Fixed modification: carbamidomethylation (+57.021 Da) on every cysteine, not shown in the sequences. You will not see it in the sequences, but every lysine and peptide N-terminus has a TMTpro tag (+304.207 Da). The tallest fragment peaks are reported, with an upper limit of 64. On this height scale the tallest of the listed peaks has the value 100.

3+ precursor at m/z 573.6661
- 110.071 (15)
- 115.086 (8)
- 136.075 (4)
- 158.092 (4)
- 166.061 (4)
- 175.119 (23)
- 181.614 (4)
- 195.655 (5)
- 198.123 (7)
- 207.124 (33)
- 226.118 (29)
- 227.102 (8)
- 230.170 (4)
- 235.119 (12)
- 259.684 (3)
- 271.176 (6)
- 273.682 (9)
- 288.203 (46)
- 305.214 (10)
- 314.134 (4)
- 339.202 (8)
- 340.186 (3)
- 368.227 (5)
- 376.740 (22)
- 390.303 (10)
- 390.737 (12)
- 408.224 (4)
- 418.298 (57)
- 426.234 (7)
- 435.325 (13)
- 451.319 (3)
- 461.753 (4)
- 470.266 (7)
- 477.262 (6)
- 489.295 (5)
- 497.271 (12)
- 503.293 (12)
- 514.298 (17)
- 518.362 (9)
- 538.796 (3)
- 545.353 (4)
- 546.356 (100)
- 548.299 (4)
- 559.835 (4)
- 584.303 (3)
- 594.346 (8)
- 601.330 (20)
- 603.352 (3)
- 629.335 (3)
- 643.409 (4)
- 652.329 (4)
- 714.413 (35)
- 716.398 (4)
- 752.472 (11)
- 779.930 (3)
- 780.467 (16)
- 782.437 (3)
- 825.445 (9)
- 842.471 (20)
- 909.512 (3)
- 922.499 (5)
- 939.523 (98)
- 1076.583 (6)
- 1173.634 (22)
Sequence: LQPHPQLSPEIR [confident]
Mods: only the fixed ones
Calculated monoisotopic mass: 1717.9800 Da
Mass error: -2.0 ppm
Share of listed intensity explained: 86%
From protein: Bystin (BYSL, Q13895)
Species: Homo sapiens
Neutral mass: 1717.976 Da
Peak annotations:
110.071 → immonium H
158.092 → y1-NH3
175.119 → y1
198.123 → int QP-CO
207.124 → int PH-CO
226.118 → int QP
227.102 → int PE
235.119 → int PH
271.176 → y2-NH3
288.203 → y2
305.214 → cleaved tag
314.134 → int SPE
339.202 → int PQL
340.186 → int PEI
390.303 → a1
390.737 → b4++
418.298 → b1
426.234 → int PQLS
461.753 → y8-NH3++
470.266 → y8++
497.271 → y4-NH3
503.293 → b6++
514.298 → y4
518.362 → a2
538.796 → y9++
546.356 → b2
559.835 → b7++
584.303 → y5-NH3
594.346 → b8-H2O++
601.330 → y5
603.352 → b8++
643.409 → b3
652.329 → int PQLSPE
714.413 → y6
716.398 → b10++
752.472 → a4
780.467 → b4
825.445 → y7-NH3
842.471 → y7
922.499 → y8-NH3
939.523 → y8
1076.583 → y9
1173.634 → y10

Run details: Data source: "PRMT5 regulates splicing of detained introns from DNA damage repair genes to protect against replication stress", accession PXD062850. Taxonomy: Homo sapiens. Proteins were cut into peptides with trypsin. Spectra were recorded on Orbitrap Eclipse using HCD fragmentation.